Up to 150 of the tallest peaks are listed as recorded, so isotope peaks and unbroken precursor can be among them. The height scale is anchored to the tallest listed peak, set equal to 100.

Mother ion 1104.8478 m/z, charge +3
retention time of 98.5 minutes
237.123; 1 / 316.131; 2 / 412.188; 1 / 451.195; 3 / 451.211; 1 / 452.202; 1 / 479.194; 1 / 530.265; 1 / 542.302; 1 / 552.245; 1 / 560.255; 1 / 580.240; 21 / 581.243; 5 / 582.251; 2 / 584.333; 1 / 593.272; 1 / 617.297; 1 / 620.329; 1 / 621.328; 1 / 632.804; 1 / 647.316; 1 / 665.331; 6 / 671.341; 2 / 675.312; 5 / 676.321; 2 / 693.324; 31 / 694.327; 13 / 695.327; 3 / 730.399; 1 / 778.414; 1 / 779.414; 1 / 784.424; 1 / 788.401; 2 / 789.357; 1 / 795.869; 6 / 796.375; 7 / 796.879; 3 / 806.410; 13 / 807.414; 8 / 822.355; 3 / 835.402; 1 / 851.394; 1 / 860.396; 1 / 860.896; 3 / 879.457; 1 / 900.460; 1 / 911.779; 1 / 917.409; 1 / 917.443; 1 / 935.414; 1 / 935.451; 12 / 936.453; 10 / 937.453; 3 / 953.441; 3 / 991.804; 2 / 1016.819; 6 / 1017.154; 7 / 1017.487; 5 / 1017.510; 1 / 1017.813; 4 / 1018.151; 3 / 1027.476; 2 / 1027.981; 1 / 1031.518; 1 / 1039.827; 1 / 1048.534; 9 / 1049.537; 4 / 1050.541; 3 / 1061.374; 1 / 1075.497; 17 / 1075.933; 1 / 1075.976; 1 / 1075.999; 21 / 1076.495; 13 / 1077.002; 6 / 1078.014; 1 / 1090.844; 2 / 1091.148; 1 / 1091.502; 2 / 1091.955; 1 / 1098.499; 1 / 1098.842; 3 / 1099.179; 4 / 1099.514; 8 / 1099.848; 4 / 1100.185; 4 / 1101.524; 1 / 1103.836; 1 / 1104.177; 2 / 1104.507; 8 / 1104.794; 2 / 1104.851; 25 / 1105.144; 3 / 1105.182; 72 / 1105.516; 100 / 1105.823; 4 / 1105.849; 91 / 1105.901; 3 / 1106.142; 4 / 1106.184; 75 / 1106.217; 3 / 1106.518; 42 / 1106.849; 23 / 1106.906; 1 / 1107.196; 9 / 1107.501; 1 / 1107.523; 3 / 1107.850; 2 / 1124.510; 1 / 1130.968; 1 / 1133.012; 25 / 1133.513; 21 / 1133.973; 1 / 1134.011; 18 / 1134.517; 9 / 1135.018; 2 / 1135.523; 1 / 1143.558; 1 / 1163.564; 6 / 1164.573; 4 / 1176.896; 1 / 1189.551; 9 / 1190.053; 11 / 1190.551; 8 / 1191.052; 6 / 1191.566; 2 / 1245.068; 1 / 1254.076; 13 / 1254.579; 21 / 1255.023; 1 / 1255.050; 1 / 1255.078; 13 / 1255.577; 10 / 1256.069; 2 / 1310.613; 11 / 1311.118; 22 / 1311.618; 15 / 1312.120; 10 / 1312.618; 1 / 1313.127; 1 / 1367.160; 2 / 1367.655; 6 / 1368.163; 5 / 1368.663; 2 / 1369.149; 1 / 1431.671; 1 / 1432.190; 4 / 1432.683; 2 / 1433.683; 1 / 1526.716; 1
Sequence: TYWEIIELDPFWEPQTEEEFLHFGEK (very strong, 99%)
Modifications: none
Molecular formula: C158H214N32O47
Bond coverage: 12 of 25
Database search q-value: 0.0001
Precursor neutral mass: 3311.522 Da
Stretches of unproven order: T1-Y2, P10-F11, P14-L21, H22-K26
Fragment assignments: 237.123 -> a2; 316.131 -> int. WE; 451.195 -> b3; 452.202 -> b3 M+1; 479.194 -> int. YWE; 552.245 -> a4; 560.255 -> int. PFWE; 580.240 -> b4; 581.243 -> b4 M+1; 582.251 -> b4 M+2; 617.297 -> y5; 665.331 -> a5; 675.312 -> b5-H2O; 676.321 -> b5-H2O M+1; 693.324 -> b5; 694.327 -> b5 M+1; 695.327 -> b5 M+2; 778.414 -> a6; 788.401 -> b6-H2O; 795.869 -> y13++; 796.375 -> y13++ M+1; 796.879 -> y13++ M+2; 806.410 -> b6; 807.414 -> b6 M+1; 851.394 -> y14-H2O++; 860.396 -> y14++; 917.443 -> b7-H2O; 935.451 -> b7; 936.453 -> b7 M+1; 937.453 -> b7 M+2; 953.441 -> y15++; 1016.819 -> y24+++; 1017.154 -> y24+++ M+1; 1017.487 -> y24+++ M+2; 1017.813 -> y24+++ M+3; 1048.534 -> b8; 1049.537 -> b8 M+1; 1050.541 -> b8 M+2; 1075.497 -> y17++; 1075.999 -> y17++ M+1; 1076.495 -> y17++ M+2; 1077.002 -> y17++ M+3; 1098.842 -> prec-H2O+++; 1099.179 -> prec-H2O+++ M+1; 1099.514 -> prec-H2O+++ M+2; 1099.848 -> prec-H2O+++ M+3; 1104.851 -> prec+++; 1105.182 -> prec+++ M+1; 1105.516 -> prec+++ M+2; 1105.849 -> prec+++ M+3; 1133.012 -> y18++; 1133.513 -> y18++ M+1; 1134.011 -> y18++ M+2; 1134.517 -> y18++ M+3; 1163.564 -> b9; 1164.573 -> b9 M+1; 1189.551 -> y19++; 1190.053 -> y19++ M+1; 1190.551 -> y19++ M+2; 1191.052 -> y19++ M+3; 1245.068 -> y20-H2O++; 1254.076 -> y20++; 1254.579 -> y20++ M+1; 1255.078 -> y20++ M+2; 1255.577 -> y20++ M+3; 1310.613 -> y21++; 1311.118 -> y21++ M+1; 1311.618 -> y21++ M+2; 1312.120 -> y21++ M+3; 1367.160 -> y22++; 1367.655 -> y22++ M+1; 1368.163 -> y22++ M+2; 1368.663 -> y22++ M+3; 1431.671 -> y23++

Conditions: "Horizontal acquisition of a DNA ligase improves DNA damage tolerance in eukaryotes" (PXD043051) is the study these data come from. The sample was sourced from Adineta vaga. Experimental condition: material: whole animal soluble protein extract. Proteolysis was carried out with trypsin. The instrument used was timsTOF Pro.